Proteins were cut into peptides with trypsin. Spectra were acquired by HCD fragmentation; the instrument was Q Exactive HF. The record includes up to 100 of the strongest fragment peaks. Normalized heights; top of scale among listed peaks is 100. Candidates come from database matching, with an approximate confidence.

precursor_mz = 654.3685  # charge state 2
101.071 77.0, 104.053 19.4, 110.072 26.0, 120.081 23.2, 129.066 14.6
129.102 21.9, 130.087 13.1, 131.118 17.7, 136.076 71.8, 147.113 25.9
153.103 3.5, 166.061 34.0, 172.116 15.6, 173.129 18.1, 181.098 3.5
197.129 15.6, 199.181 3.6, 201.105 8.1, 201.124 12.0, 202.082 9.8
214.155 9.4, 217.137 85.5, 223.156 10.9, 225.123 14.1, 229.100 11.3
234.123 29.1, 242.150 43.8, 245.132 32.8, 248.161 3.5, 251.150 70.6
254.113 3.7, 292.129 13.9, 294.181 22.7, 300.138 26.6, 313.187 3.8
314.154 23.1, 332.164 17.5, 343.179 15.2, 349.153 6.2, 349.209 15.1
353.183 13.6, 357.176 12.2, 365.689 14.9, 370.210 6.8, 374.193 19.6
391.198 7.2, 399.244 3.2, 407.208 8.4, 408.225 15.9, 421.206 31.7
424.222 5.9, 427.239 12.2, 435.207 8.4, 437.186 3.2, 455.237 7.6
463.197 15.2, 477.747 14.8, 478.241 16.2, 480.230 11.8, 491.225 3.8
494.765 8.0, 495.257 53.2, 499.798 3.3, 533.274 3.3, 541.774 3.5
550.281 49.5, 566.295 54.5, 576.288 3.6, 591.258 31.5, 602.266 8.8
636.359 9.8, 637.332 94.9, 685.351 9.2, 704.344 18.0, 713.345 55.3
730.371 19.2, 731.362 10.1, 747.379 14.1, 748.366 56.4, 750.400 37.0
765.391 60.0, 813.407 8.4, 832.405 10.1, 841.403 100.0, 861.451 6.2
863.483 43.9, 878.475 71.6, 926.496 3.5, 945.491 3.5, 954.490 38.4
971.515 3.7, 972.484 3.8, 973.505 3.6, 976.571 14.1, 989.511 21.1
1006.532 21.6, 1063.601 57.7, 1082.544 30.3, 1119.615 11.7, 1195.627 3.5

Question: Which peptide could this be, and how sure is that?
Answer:
1) MLSIINSSITTK, probability 99%

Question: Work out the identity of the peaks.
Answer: 217.137 is a2 | 1063.601 is y10 | 863.483 is y8 | 750.400 is y7 | 245.132 is b2 | 147.113 is y1 | 314.154 is b3-H2O | 129.102 is y1-H2O | 104.053 is M immonium | 332.164 is b3 | 349.209 is y3 | 976.571 is y9 | 130.087 is y1-NH3 | 427.239 is b4-H2O | 636.359 is y6 | 248.161 is y2

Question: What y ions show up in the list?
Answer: y1, y2, y3, y6, y7, y8, y9 and y10.